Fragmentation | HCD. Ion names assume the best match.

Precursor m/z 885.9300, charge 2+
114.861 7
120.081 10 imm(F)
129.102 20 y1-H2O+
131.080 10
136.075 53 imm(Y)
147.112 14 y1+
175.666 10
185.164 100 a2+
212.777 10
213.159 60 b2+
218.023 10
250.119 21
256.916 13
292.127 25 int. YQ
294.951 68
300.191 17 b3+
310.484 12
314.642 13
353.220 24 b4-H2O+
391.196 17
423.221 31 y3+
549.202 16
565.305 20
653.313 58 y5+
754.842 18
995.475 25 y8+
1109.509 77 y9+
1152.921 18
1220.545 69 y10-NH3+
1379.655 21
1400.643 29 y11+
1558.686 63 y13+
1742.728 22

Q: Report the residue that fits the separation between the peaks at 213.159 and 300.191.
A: With a residue mass of 87.032, serine (S) matches the gap of 87.032.

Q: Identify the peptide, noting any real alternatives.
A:
1) LVSAYQNNDITEFEK [99%]

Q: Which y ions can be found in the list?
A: y1, y3, y5, y8, y9, y11 and y13.

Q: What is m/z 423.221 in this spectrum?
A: m/z 423.221: y3+, the last 3 residues (FEK), charge 1+.

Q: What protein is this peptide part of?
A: COP9 signalosome complex subunit 2 (COPS2, P61201), residues 314 to 328.

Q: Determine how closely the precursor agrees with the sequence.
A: The expected m/z is 885.9309, making the error -1.0 ppm.